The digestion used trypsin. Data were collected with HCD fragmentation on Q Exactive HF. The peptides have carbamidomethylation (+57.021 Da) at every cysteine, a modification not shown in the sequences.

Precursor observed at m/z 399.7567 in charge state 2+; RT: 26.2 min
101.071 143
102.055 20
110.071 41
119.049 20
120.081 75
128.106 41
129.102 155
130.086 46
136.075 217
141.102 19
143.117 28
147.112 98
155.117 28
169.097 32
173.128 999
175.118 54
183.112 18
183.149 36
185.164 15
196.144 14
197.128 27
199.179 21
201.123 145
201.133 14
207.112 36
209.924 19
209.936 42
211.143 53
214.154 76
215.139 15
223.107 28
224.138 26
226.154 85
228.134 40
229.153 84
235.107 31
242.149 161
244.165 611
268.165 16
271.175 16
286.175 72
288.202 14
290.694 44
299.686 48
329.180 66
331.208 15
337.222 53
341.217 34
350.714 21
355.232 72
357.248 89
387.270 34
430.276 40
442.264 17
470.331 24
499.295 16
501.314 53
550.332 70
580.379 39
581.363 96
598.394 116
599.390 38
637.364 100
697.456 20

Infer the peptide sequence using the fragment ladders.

With a charge of 2+, the precursor at m/z 399.7567 amounts to 797.499 Da as a neutral molecule.

In the y series, reading runs from the C-terminus and begins at water plus a proton (19.018):
y1 147.112: +128.094 = K
y2 244.165: +97.053 = P
y3 357.248: +113.083 = L/I
y4 470.331: +113.083 = L/I
y5 598.394: +128.063 = Q
y6 697.456: +99.062 = V
Last y ion to whole peptide (MH+): 101.05 = T

b ladder from the N-terminus, baseline proton = 1.007:
b2 201.123: +200.116 = a gap that fits L/I + S, or T + V (order open)
b3 329.180: +128.057 = Q
b4 442.264: +113.084 = L/I
Between the last b ion and the whole peptide (MH+ - H2O): 338.23 = residues left unassigned

The peptide that matches is TVQIIPK, with a calculated mass of 797.501 Da. These steps cannot tell L from I.

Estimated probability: 0.98
Peak annotations: {"y1": 147.112, "y2": 244.165, "y3": 357.248, "y4": 470.331, "y5": 598.394, "y6": 697.456, "b2": 201.123, "b3": 329.180, "b4": 442.264, "y1-H2O": 129.102, "y1-NH3": 130.086, "y2-H2O": 226.154, "y5-NH3": 581.363, "b2-H2O": 183.112, "a2": 173.128, "internal-IP-CO": 183.149, "internal-IP": 211.143, "internal-QI-CO": 214.154, "internal-VQ": 228.134, "internal-QI": 242.149, "internal-VQI": 341.217, "internal-QII": 355.232, "imm. Q": 101.071}